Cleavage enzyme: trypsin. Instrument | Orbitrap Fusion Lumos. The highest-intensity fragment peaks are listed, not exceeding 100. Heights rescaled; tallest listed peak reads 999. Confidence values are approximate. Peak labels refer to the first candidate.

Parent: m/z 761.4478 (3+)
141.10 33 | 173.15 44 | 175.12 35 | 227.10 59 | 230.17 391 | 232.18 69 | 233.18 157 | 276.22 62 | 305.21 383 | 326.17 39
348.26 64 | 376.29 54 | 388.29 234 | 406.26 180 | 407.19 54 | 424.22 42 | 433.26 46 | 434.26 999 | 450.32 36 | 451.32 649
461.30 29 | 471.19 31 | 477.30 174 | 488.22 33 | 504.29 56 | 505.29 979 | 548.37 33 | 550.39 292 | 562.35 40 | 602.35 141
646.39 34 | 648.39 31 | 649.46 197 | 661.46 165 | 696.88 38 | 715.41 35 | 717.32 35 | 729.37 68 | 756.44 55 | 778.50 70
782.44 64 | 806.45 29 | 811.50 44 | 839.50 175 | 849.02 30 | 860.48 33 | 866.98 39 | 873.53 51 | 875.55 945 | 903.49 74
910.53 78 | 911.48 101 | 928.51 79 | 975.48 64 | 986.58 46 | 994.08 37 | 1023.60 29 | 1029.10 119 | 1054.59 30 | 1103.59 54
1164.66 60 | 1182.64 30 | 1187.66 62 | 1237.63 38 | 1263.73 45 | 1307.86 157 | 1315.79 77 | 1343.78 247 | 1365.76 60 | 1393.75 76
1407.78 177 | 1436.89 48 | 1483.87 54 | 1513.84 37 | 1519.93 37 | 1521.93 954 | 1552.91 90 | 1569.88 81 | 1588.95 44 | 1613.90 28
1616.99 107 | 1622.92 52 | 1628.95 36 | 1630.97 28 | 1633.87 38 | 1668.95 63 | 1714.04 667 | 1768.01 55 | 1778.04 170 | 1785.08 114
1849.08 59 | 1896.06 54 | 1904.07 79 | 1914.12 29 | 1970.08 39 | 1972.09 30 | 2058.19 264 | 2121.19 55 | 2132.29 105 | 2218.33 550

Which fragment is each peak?
451.32 is y1 | 550.39 is y2 | 649.46 is y3 | 778.50 is y4 | 875.55 is y5 | 1307.86 is y6 | 1436.89 is y7 | 1778.04 is y10 | 1849.08 is y11 | 434.26 is b1 | 505.29 is b2 | 602.35 is b3 | 975.48 is b6 | 1407.78 is b7 | 1633.87 is b9 | 866.98 is b10^2+ | 1519.93 is y8-CH4SO | 1616.99 is y9-CH4SO | 1714.04 is y10-CH4SO | 1785.08 is y11-CH4SO | 782.44 is b5-CH4SO | 911.48 is b6-CH4SO | 1343.78 is b7-CH4SO | 1569.88 is b9-CH4SO | 1668.95 is b10-CH4SO | 1768.01 is b11-CH4SO | 406.26 is a1 | 477.30 is a2 | 227.10 is internal PE | 326.17 is internal PEV | 471.19 is internal PPM[Oxidation]E | 562.35 is internal EK[TMTpro] | 903.49 is internal PPM[Oxidation]EK[TMTpro] | 305.21 is cleaved tag

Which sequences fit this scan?
- [TMTpro]-EAPPM[Oxidation]EK[TMTpro]PEVVK[TMTpro] (near certain, 99%)

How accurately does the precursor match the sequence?
From the calculated m/z, 761.4464, an error of +1.9 ppm follows.

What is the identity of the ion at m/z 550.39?
The annotation at m/z 550.39 is y2, which stands for the last 2 residues (VK), charge 1+.

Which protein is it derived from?
Small ribosomal subunit protein uS19 (Rps15, P62843), residues 66 to 77.

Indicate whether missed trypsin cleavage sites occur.
It has none.